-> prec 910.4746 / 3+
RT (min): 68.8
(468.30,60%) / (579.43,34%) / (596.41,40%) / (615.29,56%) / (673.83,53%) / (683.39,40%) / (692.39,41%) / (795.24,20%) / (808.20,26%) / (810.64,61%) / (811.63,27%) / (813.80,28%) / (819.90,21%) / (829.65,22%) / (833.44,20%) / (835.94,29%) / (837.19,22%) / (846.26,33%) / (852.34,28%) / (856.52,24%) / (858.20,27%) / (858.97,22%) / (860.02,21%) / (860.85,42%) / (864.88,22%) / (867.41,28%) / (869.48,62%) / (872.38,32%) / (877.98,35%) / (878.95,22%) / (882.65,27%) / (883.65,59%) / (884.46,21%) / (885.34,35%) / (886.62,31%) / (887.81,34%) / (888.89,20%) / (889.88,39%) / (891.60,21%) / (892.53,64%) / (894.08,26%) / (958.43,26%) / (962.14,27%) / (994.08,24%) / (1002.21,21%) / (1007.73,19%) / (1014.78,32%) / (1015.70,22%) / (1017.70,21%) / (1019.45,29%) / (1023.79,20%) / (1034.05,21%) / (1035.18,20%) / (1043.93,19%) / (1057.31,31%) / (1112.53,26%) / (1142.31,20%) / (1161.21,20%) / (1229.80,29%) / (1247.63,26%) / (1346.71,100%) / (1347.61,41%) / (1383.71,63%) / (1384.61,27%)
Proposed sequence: (+304.21)-SSFSFSAGTAVPSSASASLSQPVPR
Chance of being right: 90%
Other candidates: none close
Chemical formula: C113[13C]7H190N30[15N]2O40
Theoretical neutral mass: 2728.3993 Da
Cleavages seen: 9 of 24
Taxon: Homo sapiens
Stretches of unproven order: S1-A7, G8-A10, P12-S14, A15-A17, S18-L19, P22-V23, P24-R25
What each peak is:
b11	1346.71
y14	1383.71
y4	468.30
y8	883.65
b11 M+1	1347.61
y14^2	692.39
y5	596.41
y6	683.39
b23^2	1229.80
b15-H2O^2	835.94
y14 M+1	1384.61
b10	1247.63
y11	1112.53
y18^2	856.52
y8 M+1	884.46

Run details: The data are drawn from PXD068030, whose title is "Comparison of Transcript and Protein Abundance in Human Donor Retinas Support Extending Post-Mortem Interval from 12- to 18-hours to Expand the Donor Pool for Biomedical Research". The sample was sourced from Homo sapiens. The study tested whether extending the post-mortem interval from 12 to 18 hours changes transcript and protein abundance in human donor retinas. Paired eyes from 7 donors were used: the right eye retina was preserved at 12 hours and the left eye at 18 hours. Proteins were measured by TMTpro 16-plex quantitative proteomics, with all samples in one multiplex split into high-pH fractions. The sample: material: retina (macular punch inferior to fovea); mixed in multiplex: post-mortem interval 12 h and 18 h, 7 donors; fraction: high pH fraction 28% acetonitrile. Digestion of the proteins employed trypsin. MS/MS on Orbitrap Eclipse, fragmentation by CID. MS2 resolution: low (0.5 m/z tolerance).